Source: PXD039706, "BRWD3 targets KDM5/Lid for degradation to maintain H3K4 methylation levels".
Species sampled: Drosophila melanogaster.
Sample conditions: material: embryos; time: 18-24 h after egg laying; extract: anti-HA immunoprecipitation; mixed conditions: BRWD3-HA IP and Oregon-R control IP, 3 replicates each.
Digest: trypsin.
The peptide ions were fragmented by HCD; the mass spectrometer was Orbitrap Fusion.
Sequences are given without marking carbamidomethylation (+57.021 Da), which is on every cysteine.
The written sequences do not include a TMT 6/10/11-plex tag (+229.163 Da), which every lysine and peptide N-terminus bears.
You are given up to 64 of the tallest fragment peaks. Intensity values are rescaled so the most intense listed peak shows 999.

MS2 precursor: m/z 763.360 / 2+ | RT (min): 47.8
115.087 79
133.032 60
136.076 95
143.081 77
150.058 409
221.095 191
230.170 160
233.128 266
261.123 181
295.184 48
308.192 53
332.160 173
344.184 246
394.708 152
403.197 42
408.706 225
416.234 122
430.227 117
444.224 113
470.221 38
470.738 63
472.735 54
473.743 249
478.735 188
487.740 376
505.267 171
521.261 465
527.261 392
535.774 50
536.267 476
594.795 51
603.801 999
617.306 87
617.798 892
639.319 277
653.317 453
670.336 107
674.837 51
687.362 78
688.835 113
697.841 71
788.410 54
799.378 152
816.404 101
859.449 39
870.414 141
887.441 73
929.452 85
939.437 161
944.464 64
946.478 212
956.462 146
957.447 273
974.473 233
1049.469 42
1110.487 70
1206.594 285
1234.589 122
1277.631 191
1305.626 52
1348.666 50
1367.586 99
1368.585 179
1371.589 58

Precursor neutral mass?
It is 1524.705 Da, since (m/z − 1.00728) × 2 gives that value.

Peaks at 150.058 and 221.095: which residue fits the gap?
Here the gap is 71.037, a match for alanine (A) with its residue mass of 71.037.

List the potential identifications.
{"ADRDEASPYAAM": "99%"}

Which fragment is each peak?
b9++ (617.80) | b8++ (536.27) | b10++ (653.32) | y1 (150.06) | b8-H2O++ (527.26) | b7++ (487.74) | a9 (1206.59) | b7-NH3 (957.45) | internal-PY-CO (233.13) | b7 (974.47) | a7 (946.48) | a10 (1277.63) | y2 (221.10) | b7-H2O++ (478.74) | internal-PY (261.12) | internal-PYA (332.16) | cleaved tag (230.17) | b5-NH3 (799.38) | b7-H2O (956.46) | b6-NH3 (870.41) | b2 (416.23) | b9 (1234.59) | b11++ (688.84) | b6++ (444.22) | b4-NH3 (670.34) | b5 (816.40) | imm. Y (136.08) | internal-AA-CO (115.09) | b4 (687.36) | internal-AA (143.08) | b6 (887.44) | y10 (1110.49) | a5 (788.41) | b10 (1305.63) | internal-PYAA (403.20) | a6 (859.45)

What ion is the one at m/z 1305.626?
At m/z 1305.626 the ion is b10, which denotes the first 10 residues (ADRDEASPYA), charge 1+.

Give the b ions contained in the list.
b2, b4, b5, b6, b7, b8, b9, b10 and b11.

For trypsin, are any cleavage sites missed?
Yes; the enzyme missed 1, after R3.

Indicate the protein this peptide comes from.
Small ribosomal subunit protein uS11A (RpS14a, C0HKA0), residues 64 to 75.